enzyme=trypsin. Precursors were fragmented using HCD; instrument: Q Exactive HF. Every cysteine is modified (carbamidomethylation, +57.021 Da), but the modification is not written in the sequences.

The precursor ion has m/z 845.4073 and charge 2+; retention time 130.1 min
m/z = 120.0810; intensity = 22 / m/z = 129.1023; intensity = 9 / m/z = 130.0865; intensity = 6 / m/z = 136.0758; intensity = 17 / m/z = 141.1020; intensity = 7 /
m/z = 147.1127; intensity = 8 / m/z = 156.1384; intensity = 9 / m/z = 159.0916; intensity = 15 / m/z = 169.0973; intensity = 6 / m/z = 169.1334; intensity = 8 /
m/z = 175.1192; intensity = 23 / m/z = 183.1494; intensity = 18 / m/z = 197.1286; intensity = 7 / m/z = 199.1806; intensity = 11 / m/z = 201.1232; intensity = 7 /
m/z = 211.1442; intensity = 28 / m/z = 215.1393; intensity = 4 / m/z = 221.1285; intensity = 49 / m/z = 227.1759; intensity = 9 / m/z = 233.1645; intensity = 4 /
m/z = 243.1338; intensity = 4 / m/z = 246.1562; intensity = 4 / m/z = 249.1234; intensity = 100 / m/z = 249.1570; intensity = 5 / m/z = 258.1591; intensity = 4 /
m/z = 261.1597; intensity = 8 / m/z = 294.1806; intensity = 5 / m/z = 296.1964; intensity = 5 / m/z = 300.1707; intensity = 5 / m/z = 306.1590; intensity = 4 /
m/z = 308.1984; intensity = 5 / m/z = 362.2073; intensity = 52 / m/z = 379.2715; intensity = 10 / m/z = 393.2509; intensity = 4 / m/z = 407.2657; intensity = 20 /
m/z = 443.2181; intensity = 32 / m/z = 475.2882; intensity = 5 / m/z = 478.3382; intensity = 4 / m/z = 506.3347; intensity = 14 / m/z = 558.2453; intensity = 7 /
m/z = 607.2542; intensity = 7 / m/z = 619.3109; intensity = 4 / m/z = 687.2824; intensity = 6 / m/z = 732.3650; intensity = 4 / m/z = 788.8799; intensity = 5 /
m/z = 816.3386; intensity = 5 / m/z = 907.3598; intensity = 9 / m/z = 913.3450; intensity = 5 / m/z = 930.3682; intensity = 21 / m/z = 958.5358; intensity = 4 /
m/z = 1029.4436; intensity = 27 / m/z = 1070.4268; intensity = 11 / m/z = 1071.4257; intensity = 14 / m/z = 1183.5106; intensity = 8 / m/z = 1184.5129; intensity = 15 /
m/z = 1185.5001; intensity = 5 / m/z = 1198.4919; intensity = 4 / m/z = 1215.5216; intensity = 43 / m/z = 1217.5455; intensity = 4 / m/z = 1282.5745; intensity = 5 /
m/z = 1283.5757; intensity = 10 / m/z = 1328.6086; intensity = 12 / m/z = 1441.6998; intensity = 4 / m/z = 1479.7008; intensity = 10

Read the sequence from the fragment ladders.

The precursor m/z of 845.4073 at charge 2+ translates to a neutral mass of 1688.800 Da.

y series read C-terminus first; origin at water plus a proton (19.018):
y1 175.1192: +156.1014 = R
y2 306.1590: +131.0398 = M
y3 443.2181: +137.0591 = H
y4 558.2453: +115.0272 = D
y5 687.2824: +129.0371 = E
y6 816.3386: +129.0562 = E
y7 930.3682: +114.0296 = N
y8 1029.4436: +99.0754 = V
y9 1215.5216: +186.0780 = W
y10 1328.6086: +113.0870 = L/I
y11 1441.6998: +113.0912 = L/I
Subtract the last y ion from the whole peptide (MH+): 248.11 = a gap that could be F + T

With a proton (1.007) as the starting point, the b ladder from the N-terminus reads:
b2 249.1234: +248.1161 = a gap that could be F + T
b3 362.2073: +113.0839 = L/I
b4 475.2882: +113.0809 = L/I

What the steps support is (248.1161 Da)LLWVNEEDHMR; they leave the rest open. Mass does not tell L from I, so L stands for either.

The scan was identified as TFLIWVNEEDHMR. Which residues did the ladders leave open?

TF accounts for the 248.1161 gap (calc. 248.116).
The peptide's calculated mass is 1688.798 Da.

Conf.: very high
Fragment annotation: [(120.08, "imm(F)"), (159.09, "imm(W)"), (175.12, "y1"), (199.18, "internal-LI-CO"), (221.13, "a2"), (227.18, "internal-LI"), (233.16, "internal-FL-CO"), (249.12, "b2"), (261.16, "internal-FL"), (300.17, "internal-IW"), (306.16, "y2"), (362.21, "b3"), (443.22, "y3"), (475.29, "b4"), (558.25, "y4"), (687.28, "y5"), (816.34, "y6"), (913.35, "y7-NH3"), (930.37, "y7"), (1029.44, "y8"), (1198.49, "y9-NH3"), (1215.52, "y9"), (1328.61, "y10"), (1441.70, "y11")]